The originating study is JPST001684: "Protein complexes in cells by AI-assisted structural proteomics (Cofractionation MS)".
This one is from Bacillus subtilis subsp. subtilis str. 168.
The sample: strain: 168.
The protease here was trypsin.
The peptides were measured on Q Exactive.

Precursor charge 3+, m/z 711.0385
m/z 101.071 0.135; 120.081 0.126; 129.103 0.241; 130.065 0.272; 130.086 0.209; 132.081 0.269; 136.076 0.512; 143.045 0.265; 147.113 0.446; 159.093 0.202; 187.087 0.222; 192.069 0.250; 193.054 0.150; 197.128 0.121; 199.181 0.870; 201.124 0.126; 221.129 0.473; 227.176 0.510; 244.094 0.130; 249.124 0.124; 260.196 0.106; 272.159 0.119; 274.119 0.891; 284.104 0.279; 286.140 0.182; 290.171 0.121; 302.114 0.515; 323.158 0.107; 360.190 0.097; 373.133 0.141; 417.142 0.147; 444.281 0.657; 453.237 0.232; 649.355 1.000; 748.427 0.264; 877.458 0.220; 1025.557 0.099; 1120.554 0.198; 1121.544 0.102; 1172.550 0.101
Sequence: IILGDLSYSSGPNNQQPSIK
Assignment confidence: strong
Close rivals: n/a
Modified residues: none
Mass error: -1.0 ppm
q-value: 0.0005
Stretches of unproven order: L3-G11, P12-Q16, P17-S18
What each peak is: Imm-Q 101.07; y1-H2O 129.10; y1-NH3 130.09; Imm-Y 136.08; y1 147.11; a2 199.18; b2 227.18; y2 260.20; internal-LGD 286.14; y4 444.28; y9 1025.56